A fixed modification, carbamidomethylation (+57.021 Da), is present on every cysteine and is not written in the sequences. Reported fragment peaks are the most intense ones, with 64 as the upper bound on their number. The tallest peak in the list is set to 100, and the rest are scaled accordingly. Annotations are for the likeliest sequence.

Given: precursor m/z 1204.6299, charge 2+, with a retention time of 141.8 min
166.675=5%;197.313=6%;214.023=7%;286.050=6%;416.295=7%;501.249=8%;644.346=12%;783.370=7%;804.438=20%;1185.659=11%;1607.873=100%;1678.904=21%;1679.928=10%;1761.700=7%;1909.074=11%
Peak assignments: y5 at 644.346 | y10 at 1185.659 | y14 at 1607.873 | y14 2+ at 804.438 | y15 at 1678.904 | b4 at 501.249 | b8-H2O at 783.370
Peptide call: TWNVASAAPPLDLSDLLQLNNR
Confidence in the match: tentative
Other candidates: none found

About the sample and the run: The biological material was derived from Homo sapiens. Sample conditions: material: retinal pigment epithelium, organelle-enriched fraction; clinical group: early AMD (Minnesota Grading System stage 2). For digestion, trypsin was used. The instrument in this experiment was Orbitrap Fusion Lumos.